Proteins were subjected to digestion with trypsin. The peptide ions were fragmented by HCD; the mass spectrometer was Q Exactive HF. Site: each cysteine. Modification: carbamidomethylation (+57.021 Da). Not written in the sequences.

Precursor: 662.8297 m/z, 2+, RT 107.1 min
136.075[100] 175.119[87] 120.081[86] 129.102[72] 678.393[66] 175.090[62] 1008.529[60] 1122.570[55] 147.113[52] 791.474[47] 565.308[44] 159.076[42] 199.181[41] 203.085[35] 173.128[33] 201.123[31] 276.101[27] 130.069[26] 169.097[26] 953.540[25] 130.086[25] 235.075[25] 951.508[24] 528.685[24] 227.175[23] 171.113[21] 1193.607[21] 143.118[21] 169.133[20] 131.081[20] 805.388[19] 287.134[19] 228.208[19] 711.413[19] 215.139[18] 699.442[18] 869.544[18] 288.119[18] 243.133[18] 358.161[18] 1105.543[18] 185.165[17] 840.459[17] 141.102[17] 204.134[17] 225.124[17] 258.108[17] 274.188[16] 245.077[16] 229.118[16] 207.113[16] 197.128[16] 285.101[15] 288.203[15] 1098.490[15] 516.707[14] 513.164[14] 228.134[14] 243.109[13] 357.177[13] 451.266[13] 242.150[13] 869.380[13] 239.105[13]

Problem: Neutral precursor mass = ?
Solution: 1323.645 Da. Working: subtract the proton mass 1.00728 from the m/z, then multiply by 2.

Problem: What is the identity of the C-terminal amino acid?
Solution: Arginine, written R.

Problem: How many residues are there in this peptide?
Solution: 11 residues in total.

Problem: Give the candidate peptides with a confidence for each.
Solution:
#1 MANGCLLNYLR [secure]

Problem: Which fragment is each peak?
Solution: 175.12 y1, 288.20 y2, 451.27 y3, 565.31 y4, 678.39 y5, 791.47 y6, 951.51 y7, 1008.53 y8, 1122.57 y9, 1193.61 y10, 203.09 b2, 1105.54 y9-NH3, 175.09 a2, 243.11 int ANG, 136.08 imm(Y)

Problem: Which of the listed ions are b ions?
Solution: b2.

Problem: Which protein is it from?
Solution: Tyrosine-protein kinase BTK (BTK, Q06187), residues 477 to 487.